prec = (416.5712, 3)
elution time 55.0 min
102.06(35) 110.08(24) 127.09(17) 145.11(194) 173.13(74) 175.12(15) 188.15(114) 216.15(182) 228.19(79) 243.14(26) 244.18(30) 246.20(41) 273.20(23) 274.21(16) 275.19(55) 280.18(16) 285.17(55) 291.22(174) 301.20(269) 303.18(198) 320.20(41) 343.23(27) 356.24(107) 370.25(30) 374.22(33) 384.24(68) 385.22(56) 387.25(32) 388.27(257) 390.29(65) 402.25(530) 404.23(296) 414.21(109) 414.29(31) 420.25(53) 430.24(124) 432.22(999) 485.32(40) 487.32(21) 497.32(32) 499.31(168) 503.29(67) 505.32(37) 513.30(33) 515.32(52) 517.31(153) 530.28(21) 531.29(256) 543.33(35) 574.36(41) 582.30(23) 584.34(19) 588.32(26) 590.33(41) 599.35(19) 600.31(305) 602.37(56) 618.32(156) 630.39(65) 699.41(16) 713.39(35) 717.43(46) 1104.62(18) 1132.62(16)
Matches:
1. (itraq4)-ASEVSIEK(itraq4)P	high
Modifications: an iTRAQ 4-plex tag on the N-terminus and an iTRAQ 4-plex tag on K8; Molecular formula: C49[13C]6H94N12[15N]2O18; Theoretical neutral mass: 1246.7013 Da; Backbone bonds with an ion: 6 of 8; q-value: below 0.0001; Protein: Transporter (DN052_00690, A0A2W1K564); Stretches of unproven order: A1-S2, K8-P9
Assignments:
  188.15 a1
  275.19 a2
  285.17 b2-H2O
  303.18 b2
  384.24 EK(itraq4)-H2O internal
  388.27 y2
  402.25 EK(itraq4) internal
  404.23 a3
  414.21 b3-H2O
  432.22 b3
  499.31 y3-H2O
  503.29 a4
  517.31 y3
  531.29 b4
  590.33 a5
  600.31 b5-H2O
  602.37 SIEK(itraq4) internal
  618.32 b5
  630.39 y4
  699.41 y5-H2O
  713.39 b6-H2O
  717.43 y5

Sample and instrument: Organism of origin: Acidithiobacillus ferrooxidans ATCC 53993. The sample: strain: ATCC 53993; material: cells; itraq mix: control (114), adapted to 100 mM CdSO4 (115), 60 min shock in 75 mM CdSO4 (116). The digest was prepared with trypsin. The instrument in this experiment was TripleTOF 5600.